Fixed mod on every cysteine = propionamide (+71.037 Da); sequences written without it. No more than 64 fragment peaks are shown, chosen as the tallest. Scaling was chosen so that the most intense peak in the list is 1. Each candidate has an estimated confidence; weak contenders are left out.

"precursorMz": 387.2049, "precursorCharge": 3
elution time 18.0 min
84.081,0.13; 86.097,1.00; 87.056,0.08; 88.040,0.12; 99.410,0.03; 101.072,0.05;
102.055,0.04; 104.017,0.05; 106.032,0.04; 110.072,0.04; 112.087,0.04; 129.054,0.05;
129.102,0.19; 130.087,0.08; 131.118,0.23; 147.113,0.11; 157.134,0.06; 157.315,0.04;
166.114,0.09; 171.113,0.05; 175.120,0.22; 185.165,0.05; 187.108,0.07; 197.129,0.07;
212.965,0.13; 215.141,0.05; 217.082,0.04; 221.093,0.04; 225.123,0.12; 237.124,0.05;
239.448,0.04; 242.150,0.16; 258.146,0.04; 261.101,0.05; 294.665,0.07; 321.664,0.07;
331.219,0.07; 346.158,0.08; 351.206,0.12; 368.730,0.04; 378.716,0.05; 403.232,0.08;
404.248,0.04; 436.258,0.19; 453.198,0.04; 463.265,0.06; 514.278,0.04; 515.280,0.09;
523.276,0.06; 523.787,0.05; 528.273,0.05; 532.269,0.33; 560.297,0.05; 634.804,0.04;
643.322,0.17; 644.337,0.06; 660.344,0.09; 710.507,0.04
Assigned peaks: y1+ 175.12; y2+ 331.22; y2++ 166.11; y5++ 294.67; y6++ 351.21; y8++ 436.26; y9++ 523.28; b6+ 643.32; y9-H2O++ 514.28; a1+ 87.06; a2+ 261.10; immonium L/I 86.10; immonium D 88.04; immonium R-NH3 112.09
Interpretation: NCVAIAADRR [very high, 99%]
PTMs: only the fixed ones
Chemical formula: C46H82N18O15S
Matched intensity: 41%
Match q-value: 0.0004
Species: Bos taurus
Precursor neutral mass: 1158.593 Da

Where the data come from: The sample was sourced from Bos taurus. Proteins were digested with trypsin. Spectra were acquired on Q Exactive HF.